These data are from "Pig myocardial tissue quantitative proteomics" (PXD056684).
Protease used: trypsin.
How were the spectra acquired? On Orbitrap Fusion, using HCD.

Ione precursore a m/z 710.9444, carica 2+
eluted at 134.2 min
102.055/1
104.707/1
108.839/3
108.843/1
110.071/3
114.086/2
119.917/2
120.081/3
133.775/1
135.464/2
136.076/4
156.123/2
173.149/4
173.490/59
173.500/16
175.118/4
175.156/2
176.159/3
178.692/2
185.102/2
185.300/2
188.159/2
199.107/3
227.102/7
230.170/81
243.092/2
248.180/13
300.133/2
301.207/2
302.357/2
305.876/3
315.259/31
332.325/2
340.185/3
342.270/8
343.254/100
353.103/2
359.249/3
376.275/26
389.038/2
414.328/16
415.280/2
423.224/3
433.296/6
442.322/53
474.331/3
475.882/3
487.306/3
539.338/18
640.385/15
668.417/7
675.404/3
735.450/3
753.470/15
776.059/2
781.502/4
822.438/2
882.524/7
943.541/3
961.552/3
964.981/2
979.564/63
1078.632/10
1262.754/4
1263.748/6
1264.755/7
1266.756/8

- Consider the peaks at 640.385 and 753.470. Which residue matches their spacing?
  Here the gap is 113.085, a match for leucine or isoleucine (L/I) with its residue mass of 113.084.

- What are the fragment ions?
  343.254  b(1)
230.170  cleaved tag
979.564  y(6)
442.322  b(2)
315.259  a(1)
376.275  y(1)
539.338  y(2)
414.328  a(2)
753.470  y(4)
640.385  y(3)
1078.632  y(7)
227.102  int(PE)
668.417  b(4)
136.076  imm(Y)
781.502  b(5)
961.552  y(6)-H2O
199.107  int(PE-CO)
340.185  int(PEL)
359.249  y(1)-NH3
102.055  imm(E)

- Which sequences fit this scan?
  (tmt)-LVPELTYK(tmt) (prob. 0.99)

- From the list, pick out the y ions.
  y1, y2, y3, y4, y6 and y7.

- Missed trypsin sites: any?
  Missed sites: 0.

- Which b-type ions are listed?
  b1, b2, b4 and b5.

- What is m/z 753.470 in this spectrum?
  mz=753.470; ion=y(4); description=the last 4 residues (LTYK), charge 1+